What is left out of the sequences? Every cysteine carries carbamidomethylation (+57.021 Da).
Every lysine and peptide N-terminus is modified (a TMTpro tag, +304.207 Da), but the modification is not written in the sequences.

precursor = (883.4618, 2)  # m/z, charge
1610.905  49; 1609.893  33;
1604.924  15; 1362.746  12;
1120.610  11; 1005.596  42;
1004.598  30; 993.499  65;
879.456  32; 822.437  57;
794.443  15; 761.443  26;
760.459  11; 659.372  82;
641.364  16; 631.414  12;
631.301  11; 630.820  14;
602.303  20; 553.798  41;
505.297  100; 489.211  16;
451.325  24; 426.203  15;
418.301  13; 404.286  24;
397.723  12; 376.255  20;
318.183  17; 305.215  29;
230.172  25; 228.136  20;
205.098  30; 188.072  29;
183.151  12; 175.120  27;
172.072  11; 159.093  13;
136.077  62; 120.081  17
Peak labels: 205.098 y1+ | 318.183 y2+ | 376.255 b1+ | 505.297 b2+ | 659.372 b4+ | 822.437 b5+ | 879.456 b6+ | 993.499 b7+ | 641.364 b4-H2O+ | 794.443 a5+ | 172.072 internal GN | 228.136 internal NL | 489.211 internal PGYGN | 136.077 imm Y | 159.093 imm W | 305.215 whole tag
Assignment: AEPGYGNLDGAVLW
How sure: secure
Elemental formula: C75[13C]7H121N17[15N]2O24
Calculated mass: 1764.9007 Da
Mass error: +4.7 ppm
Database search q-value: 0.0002
Stretches of unproven order: P3-G4, L8-V12

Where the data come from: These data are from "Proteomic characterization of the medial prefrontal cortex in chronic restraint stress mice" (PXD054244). Origin (species): Mus musculus. Sample conditions: material: medial prefrontal cortex. Protein digestion was performed with trypsin. Mass spectrometer used: Orbitrap Fusion Lumos.